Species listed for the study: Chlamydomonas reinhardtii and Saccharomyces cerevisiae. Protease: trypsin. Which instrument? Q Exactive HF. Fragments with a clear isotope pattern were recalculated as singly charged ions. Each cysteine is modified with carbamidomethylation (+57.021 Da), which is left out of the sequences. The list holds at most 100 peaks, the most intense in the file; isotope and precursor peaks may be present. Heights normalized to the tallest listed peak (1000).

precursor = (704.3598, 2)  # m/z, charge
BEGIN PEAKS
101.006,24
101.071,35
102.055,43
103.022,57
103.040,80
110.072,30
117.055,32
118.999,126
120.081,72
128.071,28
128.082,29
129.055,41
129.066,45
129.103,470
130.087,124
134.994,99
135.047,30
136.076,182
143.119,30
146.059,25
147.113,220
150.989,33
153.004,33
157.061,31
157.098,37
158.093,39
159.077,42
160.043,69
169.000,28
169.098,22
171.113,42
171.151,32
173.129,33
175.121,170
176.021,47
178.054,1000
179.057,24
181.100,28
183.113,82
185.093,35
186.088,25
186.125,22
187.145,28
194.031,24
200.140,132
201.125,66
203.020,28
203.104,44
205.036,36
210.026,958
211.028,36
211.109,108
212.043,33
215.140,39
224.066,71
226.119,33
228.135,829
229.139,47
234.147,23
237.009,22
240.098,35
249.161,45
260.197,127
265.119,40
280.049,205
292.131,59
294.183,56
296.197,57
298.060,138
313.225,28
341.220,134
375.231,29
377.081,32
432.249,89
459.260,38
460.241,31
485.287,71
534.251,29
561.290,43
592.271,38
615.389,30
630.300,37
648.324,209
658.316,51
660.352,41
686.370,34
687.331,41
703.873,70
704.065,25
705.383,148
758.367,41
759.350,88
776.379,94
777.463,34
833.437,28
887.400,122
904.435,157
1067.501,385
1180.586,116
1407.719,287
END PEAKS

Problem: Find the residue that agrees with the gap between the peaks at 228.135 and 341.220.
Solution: The peaks are 113.085 apart, matching leucine or isoleucine (L/I) with residue mass 113.084.

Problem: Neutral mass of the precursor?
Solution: The value is 1406.705 Da, the product of (m/z − 1.00728) and 2.

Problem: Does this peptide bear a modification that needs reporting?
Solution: The answer is no.

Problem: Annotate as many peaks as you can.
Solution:
mz,ion
101.071,immonium Q
102.055,immonium E
129.103,y1-H2O
130.087,y1-NH3
136.076,immonium Y
147.113,y1
200.140,a2
211.109,b2-NH3
228.135,b2
229.139,b2 isotope
260.197,y2
313.225,a3
341.220,b3
432.249,y4
534.251,y9^2
561.290,y5
648.324,y6
758.367,y7-H2O
759.350,y7-NH3
776.379,y7
887.400,y8-NH3
904.435,y8
1067.501,y9
1180.586,y10
1407.719,precursor

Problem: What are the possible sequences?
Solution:
- LNIYQQSEGDLK, very strong